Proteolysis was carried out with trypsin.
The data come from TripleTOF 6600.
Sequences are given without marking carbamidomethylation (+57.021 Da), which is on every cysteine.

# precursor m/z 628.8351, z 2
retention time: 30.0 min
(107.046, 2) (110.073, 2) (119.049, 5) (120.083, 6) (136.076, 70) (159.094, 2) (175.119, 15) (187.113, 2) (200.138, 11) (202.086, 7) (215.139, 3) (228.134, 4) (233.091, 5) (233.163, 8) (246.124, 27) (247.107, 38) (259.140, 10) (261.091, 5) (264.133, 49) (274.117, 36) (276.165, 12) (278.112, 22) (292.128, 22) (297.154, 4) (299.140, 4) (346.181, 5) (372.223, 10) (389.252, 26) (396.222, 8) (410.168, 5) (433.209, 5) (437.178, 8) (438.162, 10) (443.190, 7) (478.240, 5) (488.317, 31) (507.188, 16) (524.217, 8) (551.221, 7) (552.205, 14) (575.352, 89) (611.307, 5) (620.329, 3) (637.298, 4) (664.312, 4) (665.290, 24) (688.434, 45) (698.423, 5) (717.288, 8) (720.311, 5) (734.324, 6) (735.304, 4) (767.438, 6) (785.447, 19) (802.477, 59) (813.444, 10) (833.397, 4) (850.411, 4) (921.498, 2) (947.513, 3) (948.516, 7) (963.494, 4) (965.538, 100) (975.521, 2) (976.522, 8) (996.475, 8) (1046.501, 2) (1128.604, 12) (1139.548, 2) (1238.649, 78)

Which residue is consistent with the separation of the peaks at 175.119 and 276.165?
That is a gap of 101.046, so it matches threonine (T) (residue mass 101.048).

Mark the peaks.
y8	965.538
y5	575.352
immonium Y	136.076
y7	802.477
a2	264.133
y6	688.434
b2-H2O	274.117
y4	488.317
y3	389.252
b5-NH3	665.290
int. YN	278.112
b2	292.128
y7-NH3	785.447
y1	175.119
b4-NH3	552.205
y2	276.165
y9	1128.604
int. NL-CO	200.138
y2-NH3	259.140
y3-NH3	372.223
b3-NH3	438.162
b3-H2O	437.178
b4-H2O	551.221
y8-NH3	948.516
b5-H2O	664.312
int. NL	228.134
b7-H2O	850.411
b8-H2O	963.494
precursor-NH3++	620.329
int. LT	215.139
y8-H2O	947.513

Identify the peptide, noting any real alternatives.
  QYYNLSVLTR: 0.99

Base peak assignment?
m/z 965.538 corresponds to y8, i.e. the last 8 residues (YNLSVLTR), charge 1+.